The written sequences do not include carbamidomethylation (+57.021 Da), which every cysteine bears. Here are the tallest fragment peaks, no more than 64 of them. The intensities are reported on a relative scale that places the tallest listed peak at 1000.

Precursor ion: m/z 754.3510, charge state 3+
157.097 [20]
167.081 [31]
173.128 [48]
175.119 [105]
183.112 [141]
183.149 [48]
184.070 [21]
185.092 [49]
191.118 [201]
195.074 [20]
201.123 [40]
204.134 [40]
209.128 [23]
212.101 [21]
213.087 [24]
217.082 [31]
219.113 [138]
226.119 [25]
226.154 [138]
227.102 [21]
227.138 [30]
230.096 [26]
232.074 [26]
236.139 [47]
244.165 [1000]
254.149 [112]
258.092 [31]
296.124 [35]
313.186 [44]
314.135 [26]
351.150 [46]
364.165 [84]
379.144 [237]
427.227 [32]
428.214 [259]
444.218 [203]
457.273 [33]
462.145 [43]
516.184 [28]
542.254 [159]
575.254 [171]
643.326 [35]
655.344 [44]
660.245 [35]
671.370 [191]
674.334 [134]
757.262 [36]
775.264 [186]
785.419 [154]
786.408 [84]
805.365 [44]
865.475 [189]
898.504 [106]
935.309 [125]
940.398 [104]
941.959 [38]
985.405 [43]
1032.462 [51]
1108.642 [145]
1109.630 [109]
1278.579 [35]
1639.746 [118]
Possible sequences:
  FACPSESGSDDPIINPSKDPK (good, 90%)
Calculated mass: 2260.0318 Da; Precursor mass error: -0.3 ppm; Explained intensity: 48%; Source protein: Alpha/beta hydrolase fold-3 domain-containing protein (LOC100800733, I1JEV6); Measured neutral mass: 2260.031 Da; Stretches of unproven order: F1-A2, P4-D11, P12-I13, P16-D19, P20-K21
What each peak is: y2 = 244.165; y6 = 671.370; y7 = 785.419; y8 = 898.504; y10 = 1108.642; y18++ = 941.959; b2 = 219.113; b3 = 379.144; y2-H2O = 226.154; y2-NH3 = 227.138; a2 = 191.118; a3 = 351.150; internal-PSE-H2O = 296.124; internal-PSK = 313.186; internal-PSE = 314.135; internal-PSKD = 428.214

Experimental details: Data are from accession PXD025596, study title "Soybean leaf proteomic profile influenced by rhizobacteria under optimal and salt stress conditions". Species: Glycine max. Soybean seeds were inoculated with the rhizobacteria Rhizobium sp. SL42, Hydrogenophaga sp. SL48, or both, with or without Bradyrhizobium japonicum, and grown under optimal or 150 mM NaCl conditions. Leaf proteomes were compared between inoculated and control plants to study growth promotion and salt stress responses. Sample details: material: leaf; setting: growth chamber, vermiculite; time: 28 days after planting. The proteins had been digested by trypsin. Which instrument? Q Exactive HF.